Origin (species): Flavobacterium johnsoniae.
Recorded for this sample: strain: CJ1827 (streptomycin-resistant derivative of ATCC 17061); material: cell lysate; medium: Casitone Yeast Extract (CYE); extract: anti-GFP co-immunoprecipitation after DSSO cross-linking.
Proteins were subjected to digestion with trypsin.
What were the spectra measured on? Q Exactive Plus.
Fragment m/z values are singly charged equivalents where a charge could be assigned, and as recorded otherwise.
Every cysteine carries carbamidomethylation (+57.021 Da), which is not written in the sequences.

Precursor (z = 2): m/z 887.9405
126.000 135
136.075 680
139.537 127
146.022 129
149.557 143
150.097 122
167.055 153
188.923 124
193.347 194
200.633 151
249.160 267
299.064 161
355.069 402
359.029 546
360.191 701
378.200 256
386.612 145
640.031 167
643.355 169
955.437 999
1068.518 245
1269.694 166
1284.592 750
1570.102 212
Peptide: ITYLTDIGSESGDLYK (90%)
Modified residues: none | Intensity explained: 51% | Cleavages seen: 4 of 15 | From protein: DUF4861 domain-containing protein (Fjoh_3122, A5FF84) | Protein's organism: Flavobacterium johnsoniae | Observed mass: 1773.866 Da
Assignments:
* 136.08 = immonium Y
* 360.19 = b3-H2O
* 378.20 = b3
* 955.44 = y9
* 1068.52 = y10
* 1284.59 = y12